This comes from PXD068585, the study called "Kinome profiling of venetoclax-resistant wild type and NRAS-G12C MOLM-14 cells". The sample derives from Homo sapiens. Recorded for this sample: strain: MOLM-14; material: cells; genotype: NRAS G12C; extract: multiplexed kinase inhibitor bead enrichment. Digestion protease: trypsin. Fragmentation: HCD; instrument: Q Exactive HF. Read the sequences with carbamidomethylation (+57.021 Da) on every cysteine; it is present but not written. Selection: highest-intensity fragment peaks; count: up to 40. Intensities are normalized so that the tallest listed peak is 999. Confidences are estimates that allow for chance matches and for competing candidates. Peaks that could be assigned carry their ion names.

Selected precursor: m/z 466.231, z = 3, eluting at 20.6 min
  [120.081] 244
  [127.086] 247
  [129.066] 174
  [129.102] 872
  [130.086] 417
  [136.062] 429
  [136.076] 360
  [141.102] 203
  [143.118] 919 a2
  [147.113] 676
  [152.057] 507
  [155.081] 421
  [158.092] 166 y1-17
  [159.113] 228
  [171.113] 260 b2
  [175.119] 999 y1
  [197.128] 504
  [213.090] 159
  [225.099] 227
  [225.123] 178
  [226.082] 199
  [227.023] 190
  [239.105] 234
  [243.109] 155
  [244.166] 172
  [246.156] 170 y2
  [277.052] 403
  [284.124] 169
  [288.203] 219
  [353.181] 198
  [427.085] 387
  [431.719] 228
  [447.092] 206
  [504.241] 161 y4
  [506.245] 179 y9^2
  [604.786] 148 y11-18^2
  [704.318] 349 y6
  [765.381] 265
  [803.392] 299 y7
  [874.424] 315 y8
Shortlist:
1. AVQSHAVAEEEAR, 99%
PTMs: none | Molecular formula: C57H93N19O22 | Calculated monoisotopic mass: 1395.6743 Da | Matched intensity: 31% | Backbone bonds with an ion: 8 of 12 | Protein match: MICOS complex subunit MIC60 (IMMT, Q16891) | Species: Homo sapiens | Precursor neutral mass: 1395.671 Da | Cleavage: one end was not made by the enzyme